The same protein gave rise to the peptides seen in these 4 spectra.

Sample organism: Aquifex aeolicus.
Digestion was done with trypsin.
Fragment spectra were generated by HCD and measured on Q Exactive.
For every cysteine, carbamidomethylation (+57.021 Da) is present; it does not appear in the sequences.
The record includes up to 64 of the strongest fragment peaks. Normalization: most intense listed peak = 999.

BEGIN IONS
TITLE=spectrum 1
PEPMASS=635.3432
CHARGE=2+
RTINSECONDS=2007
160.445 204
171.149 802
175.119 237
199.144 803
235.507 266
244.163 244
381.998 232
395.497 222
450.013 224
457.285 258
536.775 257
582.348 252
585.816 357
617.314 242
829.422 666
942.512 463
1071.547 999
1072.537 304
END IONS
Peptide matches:
#1 VVEIDEQGRPK | 99%
Ions assigned:
y2+	244.163
y4+	457.285
y7+	829.422
y8+	942.512
y9+	1071.547
y10++	585.816
b2+	199.144
a2+	171.149

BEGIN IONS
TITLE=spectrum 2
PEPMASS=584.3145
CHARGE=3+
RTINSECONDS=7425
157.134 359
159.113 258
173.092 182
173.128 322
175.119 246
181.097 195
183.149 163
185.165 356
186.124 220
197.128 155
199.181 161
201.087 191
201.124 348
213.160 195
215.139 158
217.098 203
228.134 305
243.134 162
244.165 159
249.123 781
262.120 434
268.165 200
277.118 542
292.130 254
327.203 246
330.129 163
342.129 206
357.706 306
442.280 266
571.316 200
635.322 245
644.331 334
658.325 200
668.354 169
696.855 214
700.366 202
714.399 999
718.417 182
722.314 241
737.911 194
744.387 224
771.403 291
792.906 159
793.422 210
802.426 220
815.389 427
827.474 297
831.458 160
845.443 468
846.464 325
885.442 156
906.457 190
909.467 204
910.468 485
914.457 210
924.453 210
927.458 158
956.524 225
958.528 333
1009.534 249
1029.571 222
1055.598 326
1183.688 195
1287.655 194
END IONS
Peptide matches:
#1 FEYQKVELPEDILK | 99%
Ions assigned:
y6+	714.399
y6++	357.706
y7+	827.474
y8+	956.524
y9+	1055.598
y10+	1183.688
y12++	737.911
y13++	802.426
b2+	277.118
b7+	924.453
y13-H2O++	793.422
a2+	249.123
int PED	342.129

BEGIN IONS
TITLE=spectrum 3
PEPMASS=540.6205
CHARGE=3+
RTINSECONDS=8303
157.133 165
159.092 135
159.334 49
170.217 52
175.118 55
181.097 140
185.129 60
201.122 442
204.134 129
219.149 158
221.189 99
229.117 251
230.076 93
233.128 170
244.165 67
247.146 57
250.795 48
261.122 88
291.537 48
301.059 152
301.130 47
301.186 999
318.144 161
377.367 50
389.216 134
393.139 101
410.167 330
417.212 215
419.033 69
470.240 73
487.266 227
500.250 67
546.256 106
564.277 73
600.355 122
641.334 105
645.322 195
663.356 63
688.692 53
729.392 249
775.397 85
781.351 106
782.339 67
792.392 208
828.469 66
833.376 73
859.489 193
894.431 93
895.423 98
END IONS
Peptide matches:
#1 VEPYGVFVELWPGK | 99%
Ions assigned:
y2+	204.134
y3+	301.186
y4+	487.266
y5+	600.355
y6+	729.392
y7+	828.469
b2+	229.117
b5+	546.256
b6+	645.322
b7+	792.392
y4-NH3+	470.240
a2+	201.122
int VF-CO	219.149
int PY-CO	233.128
int VF	247.146
int PY	261.122
int PYG	318.144
int PYGV	417.212
immonium W	159.092

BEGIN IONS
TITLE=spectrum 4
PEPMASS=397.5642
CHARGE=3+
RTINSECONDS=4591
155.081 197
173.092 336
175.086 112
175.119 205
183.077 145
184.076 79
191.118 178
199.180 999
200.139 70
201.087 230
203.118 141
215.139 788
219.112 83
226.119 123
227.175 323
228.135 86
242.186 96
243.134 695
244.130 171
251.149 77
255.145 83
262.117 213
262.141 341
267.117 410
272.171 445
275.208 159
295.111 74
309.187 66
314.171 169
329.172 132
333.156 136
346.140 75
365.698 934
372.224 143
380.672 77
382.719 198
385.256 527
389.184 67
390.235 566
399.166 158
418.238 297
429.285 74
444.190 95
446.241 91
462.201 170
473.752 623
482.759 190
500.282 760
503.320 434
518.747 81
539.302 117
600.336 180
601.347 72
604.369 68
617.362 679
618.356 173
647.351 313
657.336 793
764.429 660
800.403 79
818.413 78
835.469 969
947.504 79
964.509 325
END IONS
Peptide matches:
#1 ILEAFNIKDK | 99%
Ions assigned:
y2+	262.141
y3+	390.235
y4+	503.320
y5+	617.362
y5++	309.187
y6+	764.429
y6++	382.719
y7+	835.469
y7++	418.238
y8+	964.509
y8++	482.759
y9++	539.302
b2+	227.175
y2-H2O+	244.130
y3-H2O+	372.224
y5-NH3+	600.336
y8-H2O++	473.752
a2+	199.180
int EA-CO	173.092
int EA-H2O	183.077
int AF-CO	191.118
int NI-CO	200.139
int EA	201.087
int LE-CO	215.139
int AF	219.112
int NI	228.135
int IK	242.186
int LE	243.134
int FN	262.117
int LEA	314.171
int AFN	333.156
int AFNI	446.241
int EAFN	462.201

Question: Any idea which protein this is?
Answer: Polyribonucleotide nucleotidyltransferase (pnp, O66593).

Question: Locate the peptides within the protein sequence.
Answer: FEYQKVELPEDILK (231-244), ILEAFNIKDK (254-263), VEPYGVFVELWPGK (633-646), VVEIDEQGRPK (760-770).

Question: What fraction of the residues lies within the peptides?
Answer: 49 of 775 residues covered (6%).